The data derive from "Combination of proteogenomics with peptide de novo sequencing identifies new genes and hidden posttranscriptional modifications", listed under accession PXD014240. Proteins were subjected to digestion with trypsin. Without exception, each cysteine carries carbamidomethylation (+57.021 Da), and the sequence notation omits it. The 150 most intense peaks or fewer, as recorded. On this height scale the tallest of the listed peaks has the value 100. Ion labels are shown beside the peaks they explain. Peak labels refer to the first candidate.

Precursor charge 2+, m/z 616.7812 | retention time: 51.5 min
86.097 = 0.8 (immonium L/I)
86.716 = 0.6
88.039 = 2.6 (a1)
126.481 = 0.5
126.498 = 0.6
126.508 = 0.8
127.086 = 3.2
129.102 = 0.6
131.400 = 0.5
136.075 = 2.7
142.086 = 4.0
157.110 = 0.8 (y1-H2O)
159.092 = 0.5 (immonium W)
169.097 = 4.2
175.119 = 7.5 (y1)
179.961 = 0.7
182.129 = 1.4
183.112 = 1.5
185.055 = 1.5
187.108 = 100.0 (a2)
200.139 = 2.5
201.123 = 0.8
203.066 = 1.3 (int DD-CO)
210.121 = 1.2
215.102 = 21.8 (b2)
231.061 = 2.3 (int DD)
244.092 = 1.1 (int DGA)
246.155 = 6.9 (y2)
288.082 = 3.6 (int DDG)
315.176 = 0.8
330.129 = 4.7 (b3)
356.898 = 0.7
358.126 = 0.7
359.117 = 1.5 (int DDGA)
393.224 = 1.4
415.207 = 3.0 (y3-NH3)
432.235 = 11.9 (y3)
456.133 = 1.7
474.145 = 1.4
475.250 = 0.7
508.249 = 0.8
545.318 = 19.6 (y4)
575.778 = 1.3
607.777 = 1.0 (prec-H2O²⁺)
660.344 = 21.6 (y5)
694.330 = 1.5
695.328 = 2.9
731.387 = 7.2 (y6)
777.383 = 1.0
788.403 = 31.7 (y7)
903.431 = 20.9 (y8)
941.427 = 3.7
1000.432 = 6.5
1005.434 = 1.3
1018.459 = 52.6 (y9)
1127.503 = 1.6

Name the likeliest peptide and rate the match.
1) DVDDGADLWAR (0.99)

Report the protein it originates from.
Phenylalanine ammonia-lyase (SMACR_05651, A0A8S8ZFE3), residues 715 to 725.

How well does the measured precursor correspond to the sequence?
m/z (calc) = 616.7807; error = +0.7 ppm.

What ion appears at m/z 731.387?
m/z 731.387 is identified as y6, representing the last 6 residues (ADLWAR), charge 1+.

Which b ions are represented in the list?
b2 and b3.